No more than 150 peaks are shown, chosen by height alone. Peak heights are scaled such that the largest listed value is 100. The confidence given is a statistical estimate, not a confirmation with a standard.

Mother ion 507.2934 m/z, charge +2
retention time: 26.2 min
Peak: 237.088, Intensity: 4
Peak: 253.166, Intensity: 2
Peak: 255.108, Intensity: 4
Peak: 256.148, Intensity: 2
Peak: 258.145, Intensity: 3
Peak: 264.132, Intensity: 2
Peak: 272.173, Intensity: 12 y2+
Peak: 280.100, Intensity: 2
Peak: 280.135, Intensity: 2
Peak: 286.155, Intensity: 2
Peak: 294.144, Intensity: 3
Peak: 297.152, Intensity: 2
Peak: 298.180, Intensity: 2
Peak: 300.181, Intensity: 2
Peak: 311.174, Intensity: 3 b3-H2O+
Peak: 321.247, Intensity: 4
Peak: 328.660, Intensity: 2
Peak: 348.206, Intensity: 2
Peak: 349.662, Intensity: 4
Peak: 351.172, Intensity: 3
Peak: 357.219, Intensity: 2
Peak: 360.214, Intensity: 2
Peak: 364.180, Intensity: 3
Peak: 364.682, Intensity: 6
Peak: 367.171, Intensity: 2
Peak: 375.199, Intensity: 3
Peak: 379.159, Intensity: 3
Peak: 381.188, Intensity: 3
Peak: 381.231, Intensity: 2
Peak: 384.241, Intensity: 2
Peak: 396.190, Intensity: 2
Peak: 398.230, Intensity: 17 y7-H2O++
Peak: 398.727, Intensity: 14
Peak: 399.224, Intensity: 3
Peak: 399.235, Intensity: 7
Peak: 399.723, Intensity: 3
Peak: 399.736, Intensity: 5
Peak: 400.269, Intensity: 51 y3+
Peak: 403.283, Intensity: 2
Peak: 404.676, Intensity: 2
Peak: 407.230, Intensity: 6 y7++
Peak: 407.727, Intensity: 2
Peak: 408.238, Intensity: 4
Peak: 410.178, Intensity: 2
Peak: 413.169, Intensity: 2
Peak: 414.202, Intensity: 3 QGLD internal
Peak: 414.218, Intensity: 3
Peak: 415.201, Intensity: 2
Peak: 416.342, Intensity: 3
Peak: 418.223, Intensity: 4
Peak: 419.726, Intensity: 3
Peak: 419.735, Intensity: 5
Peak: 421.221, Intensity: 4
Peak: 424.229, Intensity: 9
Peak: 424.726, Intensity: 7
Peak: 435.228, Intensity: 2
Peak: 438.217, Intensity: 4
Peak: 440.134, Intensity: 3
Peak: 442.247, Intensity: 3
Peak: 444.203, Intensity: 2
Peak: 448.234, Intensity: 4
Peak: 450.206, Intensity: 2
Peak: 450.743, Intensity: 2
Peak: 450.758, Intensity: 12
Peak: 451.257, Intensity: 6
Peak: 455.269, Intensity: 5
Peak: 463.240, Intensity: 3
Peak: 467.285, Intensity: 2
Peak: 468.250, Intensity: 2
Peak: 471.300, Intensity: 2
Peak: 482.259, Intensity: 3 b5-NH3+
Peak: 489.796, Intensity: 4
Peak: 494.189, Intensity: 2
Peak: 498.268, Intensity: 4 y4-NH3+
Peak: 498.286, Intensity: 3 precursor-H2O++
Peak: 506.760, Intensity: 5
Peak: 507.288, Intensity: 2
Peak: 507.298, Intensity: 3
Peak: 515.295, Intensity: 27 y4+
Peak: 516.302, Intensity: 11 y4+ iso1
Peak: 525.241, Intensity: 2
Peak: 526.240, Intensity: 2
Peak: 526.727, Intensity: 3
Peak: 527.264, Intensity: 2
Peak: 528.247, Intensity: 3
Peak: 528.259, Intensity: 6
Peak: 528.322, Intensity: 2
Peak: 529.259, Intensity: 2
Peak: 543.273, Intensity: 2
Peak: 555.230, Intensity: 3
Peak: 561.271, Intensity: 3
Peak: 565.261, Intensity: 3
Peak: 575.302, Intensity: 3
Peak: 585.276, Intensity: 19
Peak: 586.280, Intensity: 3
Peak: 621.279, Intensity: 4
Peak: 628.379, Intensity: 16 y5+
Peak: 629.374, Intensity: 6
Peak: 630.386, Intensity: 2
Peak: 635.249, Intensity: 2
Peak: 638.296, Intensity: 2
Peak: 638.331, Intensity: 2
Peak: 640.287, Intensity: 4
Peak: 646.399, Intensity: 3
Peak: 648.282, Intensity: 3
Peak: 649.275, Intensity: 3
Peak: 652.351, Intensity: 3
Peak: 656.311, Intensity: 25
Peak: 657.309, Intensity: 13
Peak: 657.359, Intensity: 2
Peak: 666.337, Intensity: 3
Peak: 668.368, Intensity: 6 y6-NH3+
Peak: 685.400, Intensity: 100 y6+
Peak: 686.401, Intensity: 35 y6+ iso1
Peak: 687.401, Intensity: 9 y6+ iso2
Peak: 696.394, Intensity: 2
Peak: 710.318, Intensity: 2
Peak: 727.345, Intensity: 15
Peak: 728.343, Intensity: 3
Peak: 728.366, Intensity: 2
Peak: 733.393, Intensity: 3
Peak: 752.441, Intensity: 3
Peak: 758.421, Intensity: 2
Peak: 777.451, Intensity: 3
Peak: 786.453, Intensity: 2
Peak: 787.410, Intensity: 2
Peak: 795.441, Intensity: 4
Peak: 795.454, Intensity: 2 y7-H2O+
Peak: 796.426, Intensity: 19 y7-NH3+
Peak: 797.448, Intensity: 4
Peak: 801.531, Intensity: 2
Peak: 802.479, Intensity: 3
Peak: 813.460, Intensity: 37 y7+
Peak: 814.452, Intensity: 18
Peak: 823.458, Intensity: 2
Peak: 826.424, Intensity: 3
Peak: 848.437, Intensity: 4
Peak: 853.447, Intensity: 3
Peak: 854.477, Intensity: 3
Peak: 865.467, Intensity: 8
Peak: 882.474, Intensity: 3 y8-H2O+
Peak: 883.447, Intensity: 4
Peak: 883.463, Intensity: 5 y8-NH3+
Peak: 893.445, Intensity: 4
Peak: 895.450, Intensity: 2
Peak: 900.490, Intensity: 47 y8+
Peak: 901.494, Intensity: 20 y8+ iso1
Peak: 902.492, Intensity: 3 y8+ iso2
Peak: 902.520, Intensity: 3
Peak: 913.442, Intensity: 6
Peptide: ISQGLDKPR
Probability: 0.99
Mods: none; Calculated monoisotopic mass: 1012.5665 Da; Precursor error: +5.6 ppm; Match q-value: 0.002; Species: Homo sapiens; Precursor neutral mass: 1012.572 Da

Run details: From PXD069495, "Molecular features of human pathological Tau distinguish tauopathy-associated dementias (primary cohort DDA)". Sample species: Homo sapiens. Experimental condition: material: cerebral cortex; clinical group: Alzheimer disease; extract: sarkosyl-insoluble fraction. Proteolytic enzyme: trypsin. Data acquired on timsTOF Pro.